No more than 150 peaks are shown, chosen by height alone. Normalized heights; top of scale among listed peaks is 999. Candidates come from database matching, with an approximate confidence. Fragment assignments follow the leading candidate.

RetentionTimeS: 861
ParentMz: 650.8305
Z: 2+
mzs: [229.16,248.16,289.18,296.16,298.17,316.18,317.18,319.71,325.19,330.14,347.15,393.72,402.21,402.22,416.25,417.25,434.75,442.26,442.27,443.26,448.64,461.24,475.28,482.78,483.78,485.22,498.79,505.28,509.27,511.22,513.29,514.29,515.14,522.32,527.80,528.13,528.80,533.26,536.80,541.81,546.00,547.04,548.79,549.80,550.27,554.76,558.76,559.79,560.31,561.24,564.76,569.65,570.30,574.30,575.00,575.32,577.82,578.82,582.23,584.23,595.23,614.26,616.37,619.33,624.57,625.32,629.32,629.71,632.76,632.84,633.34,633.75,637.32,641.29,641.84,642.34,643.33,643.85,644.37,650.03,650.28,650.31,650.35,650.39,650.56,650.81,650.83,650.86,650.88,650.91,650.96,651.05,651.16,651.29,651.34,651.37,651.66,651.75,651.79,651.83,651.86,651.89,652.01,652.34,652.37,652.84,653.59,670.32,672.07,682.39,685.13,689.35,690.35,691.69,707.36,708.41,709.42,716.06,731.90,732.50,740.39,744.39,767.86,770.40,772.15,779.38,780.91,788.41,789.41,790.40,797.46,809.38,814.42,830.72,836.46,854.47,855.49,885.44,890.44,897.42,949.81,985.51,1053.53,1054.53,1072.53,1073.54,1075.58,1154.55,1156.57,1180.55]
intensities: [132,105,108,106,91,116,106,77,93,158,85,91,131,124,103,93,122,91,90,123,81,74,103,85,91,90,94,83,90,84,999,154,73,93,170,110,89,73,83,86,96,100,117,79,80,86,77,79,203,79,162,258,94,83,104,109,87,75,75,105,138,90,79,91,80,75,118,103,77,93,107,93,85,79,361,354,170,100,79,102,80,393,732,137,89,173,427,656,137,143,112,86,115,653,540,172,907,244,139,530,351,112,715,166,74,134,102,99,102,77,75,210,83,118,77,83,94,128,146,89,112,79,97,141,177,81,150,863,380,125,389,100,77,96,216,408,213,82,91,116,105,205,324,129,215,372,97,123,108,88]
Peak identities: 248.16 y2, 416.25 y4, 513.29 y5, 740.39 y7, 797.46 y8, 854.47 y9, 985.51 y10, 1072.53 y11, 229.16 b2, 316.18 b3, 561.24 b6, 689.35 b7, 788.41 b8, 885.44 b9, 1053.53 b11, 1154.55 b12, 836.46 y9-H2O, 298.17 b3-H2O, 770.40 b8-H2O, 533.26 a6, 641.84 p-H2O²⁺, 514.29 y5 isotope, 690.35 b7 isotope, 789.41 b8 isotope, 855.49 y9 isotope
Peptide candidates: {"VESMGGKVPPATQ": "99%"}
Modified residues: none | Calculated mass: 1299.6493 Da | Matched intensity: 25% | Bonds covered: 10 of 12 | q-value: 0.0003 | Precursor neutral mass: 1299.646 Da | Specificity: one end was not made by the enzyme

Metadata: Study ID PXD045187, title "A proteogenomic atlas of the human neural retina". The sample is from Homo sapiens. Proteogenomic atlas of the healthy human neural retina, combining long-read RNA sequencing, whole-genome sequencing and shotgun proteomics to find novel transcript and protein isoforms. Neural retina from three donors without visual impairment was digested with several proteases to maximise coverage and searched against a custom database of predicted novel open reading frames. Enzyme used for proteolysis: chymotrypsin. The mass spectrometer used for acquisition was timsTOF Pro 2. Expect fragment mass errors of up to 0.5 m/z.